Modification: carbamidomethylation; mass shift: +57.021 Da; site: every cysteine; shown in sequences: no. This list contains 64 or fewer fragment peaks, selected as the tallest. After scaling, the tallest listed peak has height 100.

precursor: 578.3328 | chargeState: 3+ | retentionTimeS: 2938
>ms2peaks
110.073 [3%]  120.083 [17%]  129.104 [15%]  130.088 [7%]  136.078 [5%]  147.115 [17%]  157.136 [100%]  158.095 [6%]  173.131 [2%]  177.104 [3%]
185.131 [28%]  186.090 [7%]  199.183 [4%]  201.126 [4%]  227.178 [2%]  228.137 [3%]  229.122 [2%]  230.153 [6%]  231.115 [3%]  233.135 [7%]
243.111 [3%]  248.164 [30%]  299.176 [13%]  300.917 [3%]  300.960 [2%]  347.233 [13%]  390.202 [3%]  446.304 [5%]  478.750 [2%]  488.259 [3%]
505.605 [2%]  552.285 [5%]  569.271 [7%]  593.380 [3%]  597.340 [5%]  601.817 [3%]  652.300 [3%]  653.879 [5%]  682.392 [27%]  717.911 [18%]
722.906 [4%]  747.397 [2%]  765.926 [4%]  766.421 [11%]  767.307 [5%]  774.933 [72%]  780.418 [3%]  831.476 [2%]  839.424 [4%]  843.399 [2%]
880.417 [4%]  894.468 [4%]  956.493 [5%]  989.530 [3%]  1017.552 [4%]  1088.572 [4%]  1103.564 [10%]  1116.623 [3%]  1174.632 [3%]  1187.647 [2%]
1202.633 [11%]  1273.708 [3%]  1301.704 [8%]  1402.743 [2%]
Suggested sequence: AINAGISRDELFVVTK, probability 0.99
Modified residues: none
Elemental formula: C77H129N21O24
Calculated mass: 1731.9519 Da
Share of listed intensity explained: 72%
Source protein: Aldo/keto reductase (CKN69_01795, A0A2R7ZZE3)
Location: 66-81
Stretches of unproven order: S7-L11
Matched peaks:
y1	147.115
y2	248.164
y3	347.233
y4	446.304
y5	593.380
y10²⁺	597.340
y11²⁺	653.879
y12²⁺	682.392
y13²⁺	717.911
y14²⁺	774.933
y15²⁺	831.476
b2	185.131
b3	299.176
y1-H2O	129.104
y1-NH3	130.088
y2-H2O	230.153
y14-H2O²⁺	765.926
a2	157.136
int(NA-CO)	158.095
int(IS-CO)	173.131
int(NA)	186.090
int(IS)	201.126
int(IN)	228.137
int(NAG)	243.111
immonium F	120.083

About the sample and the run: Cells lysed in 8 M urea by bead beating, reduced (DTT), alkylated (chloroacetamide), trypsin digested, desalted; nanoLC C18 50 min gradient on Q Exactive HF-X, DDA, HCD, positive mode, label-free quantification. Peptides were produced with trypsin as the protease. Instrument: Q Exactive HF-X, HCD.